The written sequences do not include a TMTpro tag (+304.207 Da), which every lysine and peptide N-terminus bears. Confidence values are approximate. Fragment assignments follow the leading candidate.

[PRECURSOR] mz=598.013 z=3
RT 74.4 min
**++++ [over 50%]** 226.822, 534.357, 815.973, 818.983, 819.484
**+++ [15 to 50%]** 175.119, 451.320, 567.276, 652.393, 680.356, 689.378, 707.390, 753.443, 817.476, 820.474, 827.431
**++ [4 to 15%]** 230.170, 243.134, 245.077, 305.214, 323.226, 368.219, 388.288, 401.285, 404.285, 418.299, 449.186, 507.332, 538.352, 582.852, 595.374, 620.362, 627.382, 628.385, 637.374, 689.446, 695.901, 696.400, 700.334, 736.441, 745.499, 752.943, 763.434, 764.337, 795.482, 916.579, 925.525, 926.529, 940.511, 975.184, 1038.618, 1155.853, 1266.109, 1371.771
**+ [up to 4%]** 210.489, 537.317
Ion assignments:
- 451.32: y1 +K
- 538.35: y2 +S
- 595.37: y3 +G
- 652.39: y4 +G
- 753.44: y5 +T
- 567.28: b2 +M[+15.9949]D
- 680.36: b3 +L
- 827.43: b4 +F
- 940.51: b5 +I
- 368.22: y5-H2O++
- 763.43: b4-CH4SO
- 305.21: tag ion
Potential peptides:
* M[+15.9949]DLFIVTGGSK [0.90]
Molecular formula: C68[13C]14H136N14[15N]4O23S; Theoretical neutral mass: 1791.0098 Da; Share of listed intensity explained: 21%; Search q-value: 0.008; Residues whose order the peaks leave open: M1-D2

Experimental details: The sample was obtained from Bdellovibrio bacteriovorus HD100. The protein sample was treated with trypsin for digestion. Source instrument: Orbitrap Fusion Lumos.